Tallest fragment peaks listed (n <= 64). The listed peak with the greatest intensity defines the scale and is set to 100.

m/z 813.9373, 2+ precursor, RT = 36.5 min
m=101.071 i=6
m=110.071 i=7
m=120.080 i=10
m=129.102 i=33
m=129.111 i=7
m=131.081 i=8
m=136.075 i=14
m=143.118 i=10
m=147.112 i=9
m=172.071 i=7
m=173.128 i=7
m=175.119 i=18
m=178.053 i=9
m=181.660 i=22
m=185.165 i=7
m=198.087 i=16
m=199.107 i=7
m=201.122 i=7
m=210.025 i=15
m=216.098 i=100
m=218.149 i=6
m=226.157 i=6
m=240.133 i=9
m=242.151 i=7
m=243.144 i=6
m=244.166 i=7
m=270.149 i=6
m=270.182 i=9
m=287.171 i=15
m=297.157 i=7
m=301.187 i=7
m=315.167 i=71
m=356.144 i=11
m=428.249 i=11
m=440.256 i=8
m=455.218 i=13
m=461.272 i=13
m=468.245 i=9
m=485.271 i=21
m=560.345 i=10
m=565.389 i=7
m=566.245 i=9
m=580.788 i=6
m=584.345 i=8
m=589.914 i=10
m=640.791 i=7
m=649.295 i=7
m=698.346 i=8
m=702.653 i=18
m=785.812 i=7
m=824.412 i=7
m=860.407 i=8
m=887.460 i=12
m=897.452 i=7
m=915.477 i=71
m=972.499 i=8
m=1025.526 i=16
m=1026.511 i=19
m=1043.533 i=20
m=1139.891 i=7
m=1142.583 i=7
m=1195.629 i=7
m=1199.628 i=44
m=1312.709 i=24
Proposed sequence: (cam)-TGVIGVQPEEVTAAAK, probability 0.70
Observed mass: 1625.860 Da
Marked peaks:
m=101.071 i=6 (imm. Q)
m=110.071 i=7 (none)
m=120.080 i=10 (none)
m=129.102 i=33 (y1-H2O)
m=129.111 i=7 (none)
m=131.081 i=8 (a1)
m=136.075 i=14 (none)
m=143.118 i=10 (none)
m=147.112 i=9 (y1)
m=172.071 i=7 (none)
m=173.128 i=7 (none)
m=175.119 i=18 (none)
m=178.053 i=9 (none)
m=181.660 i=22 (none)
m=185.165 i=7 (none)
m=198.087 i=16 (b2-H2O)
m=199.107 i=7 (none)
m=201.122 i=7 (y2-NH3)
m=210.025 i=15 (none)
m=216.098 i=100 (b2)
m=218.149 i=6 (y2)
m=226.157 i=6 (none)
m=240.133 i=9 (none)
m=242.151 i=7 (none)
m=243.144 i=6 (none)
m=244.166 i=7 (none)
m=270.149 i=6 (none)
m=270.182 i=9 (int GVI)
m=287.171 i=15 (a3)
m=297.157 i=7 (b3-H2O)
m=301.187 i=7 (none)
m=315.167 i=71 (b3)
m=356.144 i=11 (int PEE)
m=428.249 i=11 (b4)
m=440.256 i=8 (none)
m=455.218 i=13 (none)
m=461.272 i=13 (y5)
m=468.245 i=9 (none)
m=485.271 i=21 (b5)
m=560.345 i=10 (y6)
m=565.389 i=7 (none)
m=566.245 i=9 (none)
m=580.788 i=6 (none)
m=584.345 i=8 (b6)
m=589.914 i=10 (none)
m=640.791 i=7 (none)
m=649.295 i=7 (none)
m=698.346 i=8 (none)
m=702.653 i=18 (none)
m=785.812 i=7 (none)
m=824.412 i=7 (none)
m=860.407 i=8 (none)
m=887.460 i=12 (none)
m=897.452 i=7 (none)
m=915.477 i=71 (y9)
m=972.499 i=8 (none)
m=1025.526 i=16 (y10-H2O)
m=1026.511 i=19 (y10-NH3)
m=1043.533 i=20 (y10)
m=1139.891 i=7 (none)
m=1142.583 i=7 (none)
m=1195.629 i=7 (none)
m=1199.628 i=44 (y12)
m=1312.709 i=24 (y13)

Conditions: Sample species: Mus musculus. Recorded for this sample: material: keratinocytes; genotype: Cre-inducible TurboID-MAP3K1 transgenic. enzyme=trypsin. Spectra from Orbitrap Eclipse, fragmentation method HCD.